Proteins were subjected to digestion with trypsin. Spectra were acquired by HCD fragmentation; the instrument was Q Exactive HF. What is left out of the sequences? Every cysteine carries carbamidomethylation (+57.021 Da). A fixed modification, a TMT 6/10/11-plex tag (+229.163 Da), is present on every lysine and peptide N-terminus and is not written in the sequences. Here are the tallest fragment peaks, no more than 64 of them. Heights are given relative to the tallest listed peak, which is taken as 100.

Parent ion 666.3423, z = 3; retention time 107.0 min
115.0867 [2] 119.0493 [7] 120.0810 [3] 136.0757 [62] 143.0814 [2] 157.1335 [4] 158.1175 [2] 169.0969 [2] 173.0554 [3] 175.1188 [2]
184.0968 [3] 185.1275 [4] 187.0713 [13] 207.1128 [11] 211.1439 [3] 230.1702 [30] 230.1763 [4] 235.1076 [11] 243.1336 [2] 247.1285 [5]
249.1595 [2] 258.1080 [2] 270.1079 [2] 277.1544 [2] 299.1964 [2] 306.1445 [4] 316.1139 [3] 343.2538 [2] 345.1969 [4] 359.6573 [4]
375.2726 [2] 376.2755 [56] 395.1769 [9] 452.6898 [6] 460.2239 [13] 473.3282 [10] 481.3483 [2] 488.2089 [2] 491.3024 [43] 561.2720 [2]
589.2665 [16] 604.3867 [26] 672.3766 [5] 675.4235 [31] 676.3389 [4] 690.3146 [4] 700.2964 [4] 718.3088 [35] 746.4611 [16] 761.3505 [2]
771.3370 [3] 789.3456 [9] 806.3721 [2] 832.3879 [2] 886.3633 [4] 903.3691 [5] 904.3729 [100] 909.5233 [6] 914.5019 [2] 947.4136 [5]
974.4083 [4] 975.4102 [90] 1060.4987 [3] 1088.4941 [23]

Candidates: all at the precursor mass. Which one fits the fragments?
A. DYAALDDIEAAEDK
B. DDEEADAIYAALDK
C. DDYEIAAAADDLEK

B; DDEEADAIYAALDK. Per candidate, the matched b and y ions number 3 for A, 14 for B and 3 for C.

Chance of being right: 99%
Annotation:
115.0867	AA-28 internal
136.0757	imm(Y)
143.0814	AA internal
157.1335	AI-28 internal
185.1275	AI internal
187.0713	AD internal
207.1128	YA-28 internal
230.1702	intact tag
235.1076	YA internal
249.1595	IY-28 internal
258.1080	ADA internal
277.1544	IY internal
306.1445	YAA internal
316.1139	EAD internal
345.1969	b1
376.2755	y1
460.2239	b2
491.3024	y2
561.2720	a3
589.2665	b3
604.3867	y3
675.4235	y4
690.3146	a4
700.2964	b4-18
718.3088	b4
746.4611	y5
761.3505	a5
771.3370	b5-18
789.3456	b5
886.3633	b6-18
904.3729	b6
909.5233	y6
947.4136	a7
975.4102	b7
1060.4987	a8
1088.4941	b8